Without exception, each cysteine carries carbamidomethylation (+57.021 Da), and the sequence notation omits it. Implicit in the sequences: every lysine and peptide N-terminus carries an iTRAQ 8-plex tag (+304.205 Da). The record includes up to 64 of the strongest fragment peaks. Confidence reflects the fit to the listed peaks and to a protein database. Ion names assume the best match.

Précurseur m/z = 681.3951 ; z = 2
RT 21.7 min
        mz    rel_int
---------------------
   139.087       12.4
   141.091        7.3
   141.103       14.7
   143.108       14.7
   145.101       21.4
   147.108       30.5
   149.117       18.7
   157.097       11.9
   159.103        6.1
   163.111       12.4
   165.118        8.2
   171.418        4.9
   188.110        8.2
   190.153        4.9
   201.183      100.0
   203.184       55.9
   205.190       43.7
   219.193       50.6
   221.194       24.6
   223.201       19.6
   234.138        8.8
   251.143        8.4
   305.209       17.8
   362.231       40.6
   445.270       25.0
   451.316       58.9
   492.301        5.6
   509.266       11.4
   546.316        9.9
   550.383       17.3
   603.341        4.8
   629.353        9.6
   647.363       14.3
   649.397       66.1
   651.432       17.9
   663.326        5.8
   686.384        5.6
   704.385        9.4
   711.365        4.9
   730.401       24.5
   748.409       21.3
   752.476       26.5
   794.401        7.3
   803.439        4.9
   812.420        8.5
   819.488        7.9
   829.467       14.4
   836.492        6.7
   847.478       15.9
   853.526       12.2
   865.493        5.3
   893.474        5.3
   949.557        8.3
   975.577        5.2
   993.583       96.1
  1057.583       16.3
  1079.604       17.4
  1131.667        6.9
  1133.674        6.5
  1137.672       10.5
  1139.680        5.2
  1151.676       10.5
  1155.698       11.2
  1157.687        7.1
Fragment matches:
451.316,y1
550.383,y2
651.432,y3
752.476,y4
853.526,y5
362.231,b1
509.266,b2
711.365,b4
812.420,b5
836.492,y5-NH3
445.270,b2-CH4SO
546.316,b3-CH4SO
647.363,b4-CH4SO
748.409,b5-CH4SO
794.401,b5-H2O
847.478,b6-CH4SO
893.474,b6-H2O
649.397,prec-CH4SO^2+
305.209,tag ion
Top candidate: GM[Oxidation]TTTVK, probability 99%
Formula: C44[13C]14H104N14[15N]2O18S
Theoretical neutral mass: 1360.7846 Da
Error: -6.5 ppm

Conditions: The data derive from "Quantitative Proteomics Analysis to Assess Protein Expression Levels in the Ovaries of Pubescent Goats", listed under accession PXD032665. The analysed material came from Capra hircus. Recorded for this sample: strain: Anhui white goat; material: ovary; itraq mix: prepubertal and pubertal ovaries. Enzyme: trypsin. Run on Q Exactive HF.